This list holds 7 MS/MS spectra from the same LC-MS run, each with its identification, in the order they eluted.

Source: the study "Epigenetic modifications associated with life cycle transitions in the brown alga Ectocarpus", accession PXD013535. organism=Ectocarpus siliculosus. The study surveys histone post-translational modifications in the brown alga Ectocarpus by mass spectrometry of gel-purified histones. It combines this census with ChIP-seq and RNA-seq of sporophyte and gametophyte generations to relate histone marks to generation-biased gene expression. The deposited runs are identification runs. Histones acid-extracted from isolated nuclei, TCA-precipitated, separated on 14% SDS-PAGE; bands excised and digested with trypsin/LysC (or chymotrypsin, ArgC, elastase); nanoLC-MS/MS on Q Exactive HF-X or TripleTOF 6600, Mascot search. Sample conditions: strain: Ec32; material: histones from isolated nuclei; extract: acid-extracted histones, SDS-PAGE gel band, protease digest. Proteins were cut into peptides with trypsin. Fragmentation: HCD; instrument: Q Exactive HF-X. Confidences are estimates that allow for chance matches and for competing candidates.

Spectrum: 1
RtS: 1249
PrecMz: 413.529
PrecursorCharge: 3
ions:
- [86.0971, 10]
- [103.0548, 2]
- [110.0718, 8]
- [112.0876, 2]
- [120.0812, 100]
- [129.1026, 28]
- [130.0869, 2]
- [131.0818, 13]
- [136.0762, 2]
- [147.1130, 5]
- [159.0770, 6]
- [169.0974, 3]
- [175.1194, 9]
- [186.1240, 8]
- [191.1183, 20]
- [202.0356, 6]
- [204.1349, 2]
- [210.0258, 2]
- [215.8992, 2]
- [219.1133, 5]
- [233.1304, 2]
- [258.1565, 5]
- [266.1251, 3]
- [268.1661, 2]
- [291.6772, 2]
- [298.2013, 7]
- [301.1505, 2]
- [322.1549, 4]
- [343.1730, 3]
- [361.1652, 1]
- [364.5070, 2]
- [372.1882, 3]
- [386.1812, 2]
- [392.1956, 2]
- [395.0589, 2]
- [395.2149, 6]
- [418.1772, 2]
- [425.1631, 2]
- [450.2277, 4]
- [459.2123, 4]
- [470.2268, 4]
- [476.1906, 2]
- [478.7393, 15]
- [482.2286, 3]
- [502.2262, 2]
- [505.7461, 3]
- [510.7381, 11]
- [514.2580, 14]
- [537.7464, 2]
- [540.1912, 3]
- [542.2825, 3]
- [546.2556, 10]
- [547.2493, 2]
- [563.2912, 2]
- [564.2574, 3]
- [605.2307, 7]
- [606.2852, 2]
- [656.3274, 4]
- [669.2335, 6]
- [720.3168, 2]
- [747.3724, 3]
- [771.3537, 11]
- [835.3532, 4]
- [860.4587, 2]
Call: FAGKDNFHM[Oxidation]R [very strong]
Ion assignments:
110.0718	Imm-H
112.0876	Imm-R-NH3
120.0812	Imm-F
175.1194	y1
186.1240	int(GK)
191.1183	a2
219.1133	b2
258.1565	y2-CH4SO
301.1505	int(GKD)
322.1549	y2
364.5070	y9³⁺
372.1882	int(AGKD)
386.1812	y6-CH4SO²⁺
392.1956	precursor-CH4SO³⁺
395.2149	y3-CH4SO
418.1772	y6²⁺
450.2277	y7-CH4SO²⁺
459.2123	y3
478.7393	y8-CH4SO²⁺
482.2286	y7²⁺
502.2262	b5-NH3
510.7381	y8²⁺
514.2580	y9-CH4SO²⁺
537.7464	y9-NH3²⁺
542.2825	y4-CH4SO
546.2556	y9²⁺
606.2852	y4
656.3274	y5-CH4SO
771.3537	y6-CH4SO
835.3532	y6

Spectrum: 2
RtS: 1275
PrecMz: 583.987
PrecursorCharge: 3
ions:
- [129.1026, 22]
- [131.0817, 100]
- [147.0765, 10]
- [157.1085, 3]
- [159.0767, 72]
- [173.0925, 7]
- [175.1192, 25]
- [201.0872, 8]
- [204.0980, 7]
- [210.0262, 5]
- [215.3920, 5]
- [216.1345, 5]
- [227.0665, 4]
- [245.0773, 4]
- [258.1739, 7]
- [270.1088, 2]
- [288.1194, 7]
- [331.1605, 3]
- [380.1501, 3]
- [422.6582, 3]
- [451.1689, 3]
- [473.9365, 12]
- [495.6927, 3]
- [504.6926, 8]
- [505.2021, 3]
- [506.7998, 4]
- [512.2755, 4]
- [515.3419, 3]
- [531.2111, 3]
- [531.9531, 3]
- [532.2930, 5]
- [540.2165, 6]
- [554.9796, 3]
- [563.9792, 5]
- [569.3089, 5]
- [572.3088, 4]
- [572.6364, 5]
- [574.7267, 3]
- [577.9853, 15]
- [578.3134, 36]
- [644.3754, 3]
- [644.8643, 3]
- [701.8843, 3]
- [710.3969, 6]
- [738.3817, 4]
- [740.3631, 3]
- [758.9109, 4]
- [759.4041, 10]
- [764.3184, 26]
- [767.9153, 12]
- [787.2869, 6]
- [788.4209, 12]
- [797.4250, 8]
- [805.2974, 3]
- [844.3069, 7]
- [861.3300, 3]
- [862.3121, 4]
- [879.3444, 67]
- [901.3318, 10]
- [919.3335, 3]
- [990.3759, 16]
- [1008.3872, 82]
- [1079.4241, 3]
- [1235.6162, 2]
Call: SKDNHRPTAVEALRR [strong]
Ion assignments:
157.1085	y1-H2O
175.1192	y1
216.1345	b2
258.1739	y4²⁺
331.1605	b3
473.9365	y12³⁺
506.7998	y9²⁺
512.2755	y13³⁺
515.3419	y4
554.9796	y14³⁺
577.9853	precursor-H2O³⁺
578.3134	precursor-NH3³⁺
644.8643	y11-NH3²⁺
701.8843	y12-NH3²⁺
710.3969	y12²⁺
758.9109	y13-H2O²⁺
759.4041	y13-NH3²⁺
767.9153	y13²⁺
788.4209	b14²⁺
1235.6162	b11

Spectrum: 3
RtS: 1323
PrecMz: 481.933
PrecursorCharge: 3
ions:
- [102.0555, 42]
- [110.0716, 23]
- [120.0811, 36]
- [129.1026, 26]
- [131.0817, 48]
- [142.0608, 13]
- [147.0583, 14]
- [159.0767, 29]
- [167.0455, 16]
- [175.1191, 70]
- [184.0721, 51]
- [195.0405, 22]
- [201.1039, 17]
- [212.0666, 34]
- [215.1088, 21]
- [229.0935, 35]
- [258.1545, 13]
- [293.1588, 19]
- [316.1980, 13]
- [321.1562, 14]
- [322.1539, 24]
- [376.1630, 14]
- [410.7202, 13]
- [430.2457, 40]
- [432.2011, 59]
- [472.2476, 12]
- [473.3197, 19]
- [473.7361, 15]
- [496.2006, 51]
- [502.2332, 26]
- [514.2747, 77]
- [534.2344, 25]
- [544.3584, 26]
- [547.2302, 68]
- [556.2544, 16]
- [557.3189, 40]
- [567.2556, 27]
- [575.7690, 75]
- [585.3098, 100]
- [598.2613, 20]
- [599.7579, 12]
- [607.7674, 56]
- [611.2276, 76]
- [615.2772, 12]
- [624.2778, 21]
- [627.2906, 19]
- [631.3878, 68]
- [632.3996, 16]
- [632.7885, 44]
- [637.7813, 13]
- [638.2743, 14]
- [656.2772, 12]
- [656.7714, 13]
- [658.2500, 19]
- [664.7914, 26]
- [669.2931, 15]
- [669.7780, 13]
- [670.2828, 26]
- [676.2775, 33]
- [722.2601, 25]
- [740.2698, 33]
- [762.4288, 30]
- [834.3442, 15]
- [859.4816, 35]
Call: RAATNAPMSAAVKR [very strong]
Ion assignments:
175.1191	y1
293.1588	b6²⁺
316.1980	y6²⁺
430.2457	y8²⁺
473.3197	y4
514.2747	b5
544.3584	y5
557.3189	a6
585.3098	b6
631.3878	y6
762.4288	y7
859.4816	y8

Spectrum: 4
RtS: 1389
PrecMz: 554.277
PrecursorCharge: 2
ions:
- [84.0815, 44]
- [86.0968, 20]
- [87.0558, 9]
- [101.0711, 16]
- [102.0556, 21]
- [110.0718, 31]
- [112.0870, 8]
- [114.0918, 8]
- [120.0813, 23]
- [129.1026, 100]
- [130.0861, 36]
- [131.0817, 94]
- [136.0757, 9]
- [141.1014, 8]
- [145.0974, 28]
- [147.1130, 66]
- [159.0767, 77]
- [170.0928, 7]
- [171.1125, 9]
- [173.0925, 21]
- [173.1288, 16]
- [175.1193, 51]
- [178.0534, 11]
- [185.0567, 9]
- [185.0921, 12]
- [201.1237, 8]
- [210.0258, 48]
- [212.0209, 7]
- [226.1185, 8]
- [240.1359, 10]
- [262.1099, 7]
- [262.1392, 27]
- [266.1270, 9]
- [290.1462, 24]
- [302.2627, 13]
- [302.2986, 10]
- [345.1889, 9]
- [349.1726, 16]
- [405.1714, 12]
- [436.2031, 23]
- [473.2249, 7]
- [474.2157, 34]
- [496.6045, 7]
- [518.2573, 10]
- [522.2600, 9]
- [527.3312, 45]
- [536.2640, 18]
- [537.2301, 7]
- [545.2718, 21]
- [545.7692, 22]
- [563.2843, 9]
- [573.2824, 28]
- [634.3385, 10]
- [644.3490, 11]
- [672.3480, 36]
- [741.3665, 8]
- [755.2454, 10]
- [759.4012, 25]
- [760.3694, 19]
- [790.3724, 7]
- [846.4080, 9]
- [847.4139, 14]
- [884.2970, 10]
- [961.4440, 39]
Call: RMADVVSSDK [very strong]
Ion assignments:
84.0815	Imm-K-NH3
112.0870	Imm-R-NH3
129.1026	y1-H2O
130.0861	y1-NH3
147.1130	y1
262.1392	y2
349.1726	y3
436.2031	y4
474.2157	b4
545.2718	precursor-H2O²⁺
545.7692	precursor-NH3²⁺
573.2824	b5
634.3385	y6
672.3480	b6
741.3665	b7-H2O
846.4080	b8
961.4440	b9

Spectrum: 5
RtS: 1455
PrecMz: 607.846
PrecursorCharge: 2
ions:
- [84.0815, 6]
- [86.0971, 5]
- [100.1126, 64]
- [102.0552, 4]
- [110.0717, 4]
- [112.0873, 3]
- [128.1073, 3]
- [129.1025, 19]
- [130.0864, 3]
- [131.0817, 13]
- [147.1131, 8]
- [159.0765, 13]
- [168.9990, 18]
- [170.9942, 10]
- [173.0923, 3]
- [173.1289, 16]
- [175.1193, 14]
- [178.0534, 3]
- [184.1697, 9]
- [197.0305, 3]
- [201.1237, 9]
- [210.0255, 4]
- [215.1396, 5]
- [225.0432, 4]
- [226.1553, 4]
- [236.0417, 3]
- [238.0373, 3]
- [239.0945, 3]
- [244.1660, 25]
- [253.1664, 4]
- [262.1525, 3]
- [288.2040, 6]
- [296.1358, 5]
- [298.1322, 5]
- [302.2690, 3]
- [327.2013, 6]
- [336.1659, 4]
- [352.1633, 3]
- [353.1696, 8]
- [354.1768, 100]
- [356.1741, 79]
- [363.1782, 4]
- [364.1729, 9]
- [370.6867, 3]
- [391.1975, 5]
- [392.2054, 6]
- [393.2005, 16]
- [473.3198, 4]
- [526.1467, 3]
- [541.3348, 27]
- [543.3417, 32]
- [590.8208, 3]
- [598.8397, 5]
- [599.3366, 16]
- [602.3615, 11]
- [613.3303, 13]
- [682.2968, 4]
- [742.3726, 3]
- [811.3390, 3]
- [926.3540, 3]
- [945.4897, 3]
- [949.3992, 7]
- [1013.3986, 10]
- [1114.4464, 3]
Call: IREVDEKLGR [strong]
Ion assignments:
84.0815	Imm-K-NH3
86.0971	Imm-L/I
102.0552	Imm-E
112.0873	Imm-R-NH3
175.1193	y1
253.1664	b2-NH3
363.1782	b6-NH3²⁺
473.3198	y4
598.8397	precursor-H2O²⁺
599.3366	precursor-NH3²⁺
602.3615	y5
613.3303	b5
742.3726	b6

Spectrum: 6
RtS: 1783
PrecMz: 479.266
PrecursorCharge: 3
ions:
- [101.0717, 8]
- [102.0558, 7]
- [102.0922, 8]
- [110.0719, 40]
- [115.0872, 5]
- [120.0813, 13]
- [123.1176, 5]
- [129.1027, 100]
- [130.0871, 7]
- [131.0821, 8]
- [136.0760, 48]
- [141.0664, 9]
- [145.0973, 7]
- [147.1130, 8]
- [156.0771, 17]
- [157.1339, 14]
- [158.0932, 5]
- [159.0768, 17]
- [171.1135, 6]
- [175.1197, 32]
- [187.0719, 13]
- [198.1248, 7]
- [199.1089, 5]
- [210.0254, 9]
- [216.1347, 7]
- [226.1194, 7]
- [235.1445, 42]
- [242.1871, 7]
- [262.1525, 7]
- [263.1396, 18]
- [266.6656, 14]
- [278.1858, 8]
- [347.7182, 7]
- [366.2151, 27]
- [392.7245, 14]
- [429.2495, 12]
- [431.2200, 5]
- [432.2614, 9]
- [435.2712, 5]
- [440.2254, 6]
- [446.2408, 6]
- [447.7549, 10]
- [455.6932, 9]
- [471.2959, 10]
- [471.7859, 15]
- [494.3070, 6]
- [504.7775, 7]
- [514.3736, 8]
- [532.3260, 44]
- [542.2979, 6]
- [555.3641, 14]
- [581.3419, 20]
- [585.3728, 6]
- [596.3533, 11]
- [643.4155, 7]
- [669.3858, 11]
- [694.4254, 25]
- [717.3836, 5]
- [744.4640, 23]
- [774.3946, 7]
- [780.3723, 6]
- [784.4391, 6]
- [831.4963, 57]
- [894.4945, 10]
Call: GELKNPQHPFLR [very strong]
Ion assignments:
101.0717	Imm-Q
102.0558	Imm-E
110.0719	Imm-H
120.0813	Imm-F
158.0932	y1-NH3
159.0768	a2
175.1197	y1
187.0719	b2
263.1396	b5-NH3²⁺
266.6656	y4²⁺
435.2712	y3
447.7549	y7²⁺
504.7775	y8²⁺
532.3260	y4
542.2979	b5
669.3858	y5
894.4945	y7
Probable co-eluting peptide: VYLSKPLH, 2+, precursor 478.78. Ions: y1 156.0771, y3 366.2151, y4 494.3070, y5 581.3419, y6 694.4254

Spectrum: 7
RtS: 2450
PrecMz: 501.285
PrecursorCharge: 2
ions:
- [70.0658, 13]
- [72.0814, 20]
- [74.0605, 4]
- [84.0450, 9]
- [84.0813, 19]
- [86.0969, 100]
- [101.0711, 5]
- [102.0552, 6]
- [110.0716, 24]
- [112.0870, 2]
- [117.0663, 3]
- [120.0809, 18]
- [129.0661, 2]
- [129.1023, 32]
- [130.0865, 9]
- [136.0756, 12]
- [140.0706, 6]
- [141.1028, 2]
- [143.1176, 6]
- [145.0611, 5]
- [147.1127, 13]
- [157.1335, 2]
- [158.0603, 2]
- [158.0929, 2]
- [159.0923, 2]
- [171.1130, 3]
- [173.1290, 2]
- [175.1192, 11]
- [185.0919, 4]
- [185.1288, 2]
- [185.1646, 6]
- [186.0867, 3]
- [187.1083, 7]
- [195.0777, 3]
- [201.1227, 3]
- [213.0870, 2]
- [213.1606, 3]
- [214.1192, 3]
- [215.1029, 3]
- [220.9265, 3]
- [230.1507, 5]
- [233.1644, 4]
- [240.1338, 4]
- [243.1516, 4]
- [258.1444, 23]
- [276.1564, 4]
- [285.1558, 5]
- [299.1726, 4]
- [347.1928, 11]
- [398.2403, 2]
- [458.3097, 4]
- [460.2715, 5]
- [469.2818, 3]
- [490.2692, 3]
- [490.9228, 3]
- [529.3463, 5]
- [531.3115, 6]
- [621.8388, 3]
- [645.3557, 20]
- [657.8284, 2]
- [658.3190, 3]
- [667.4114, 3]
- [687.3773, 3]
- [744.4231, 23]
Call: SGIVNAIAEK [very strong]
Ion assignments:
72.0814	Imm-V
84.0450	Imm-E-H2O
84.0813	Imm-K-NH3
86.0969	Imm-L/I
102.0552	Imm-E
117.0663	a2
129.1023	y1-H2O
130.0865	y1-NH3
143.1176	int(GI-CO)
145.0611	b2
147.1127	y1
157.1335	int(AI-CO)
158.0929	int(NA-CO)
171.1130	int(GI)
185.1288	int(AI)
185.1646	int(IV-CO)
186.0867	int(NA)
213.1606	int(IV)
214.1192	int(VN)
230.1507	a3
240.1338	b3-H2O
258.1444	b3
276.1564	y2
285.1558	int(VNA)
299.1726	int(NAI)
347.1928	y3
398.2403	int(IVNA)
460.2715	y4
531.3115	y5
645.3557	y6
744.4231	y7